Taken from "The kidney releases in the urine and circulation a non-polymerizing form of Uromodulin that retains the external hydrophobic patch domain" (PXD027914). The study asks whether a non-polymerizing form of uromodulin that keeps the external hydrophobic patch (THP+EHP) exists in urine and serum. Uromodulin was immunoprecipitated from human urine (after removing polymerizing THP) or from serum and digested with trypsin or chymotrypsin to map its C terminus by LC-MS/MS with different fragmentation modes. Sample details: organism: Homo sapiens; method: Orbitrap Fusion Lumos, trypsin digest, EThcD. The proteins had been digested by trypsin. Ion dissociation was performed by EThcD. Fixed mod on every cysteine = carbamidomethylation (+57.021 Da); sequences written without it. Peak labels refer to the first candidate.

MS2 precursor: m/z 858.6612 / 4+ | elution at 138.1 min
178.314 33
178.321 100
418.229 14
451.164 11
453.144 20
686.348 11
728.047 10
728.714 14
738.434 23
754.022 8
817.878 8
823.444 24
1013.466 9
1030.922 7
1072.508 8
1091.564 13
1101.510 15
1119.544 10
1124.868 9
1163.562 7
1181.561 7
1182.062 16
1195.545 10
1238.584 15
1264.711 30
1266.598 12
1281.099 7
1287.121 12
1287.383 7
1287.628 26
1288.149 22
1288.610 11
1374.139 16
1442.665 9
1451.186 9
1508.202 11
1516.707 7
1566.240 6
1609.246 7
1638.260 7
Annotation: z6 686.348 | z20++ 1013.466 | z22++ +LV 1119.544 | z29++ 1508.202 | z32+++ +SAE 1101.510 | c4 418.229 | c11 1195.545 | c23++ 1181.561 | c24++ +N 1238.584 | c27++ +DVG 1374.139 | c28++ +H 1442.665 | c31++ +FVS 1609.246 | z10+H 1072.508 | c23++ M+1 1182.062
Sequence: ISAEDEAFIDSLVTPGHSSSPGFNDVGHFVSGR (0.90)
Mods: none
Molecular formula: C150H223N41O52
Precursor error: +2.7 ppm
Cleavages seen: 9 of 32
Measured neutral mass: 3430.616 Da
Order not fixed by the main ion series: S2-E4, D5-S11, L12-V13, T14-F23, D25-G27, F29-S31, G32-R33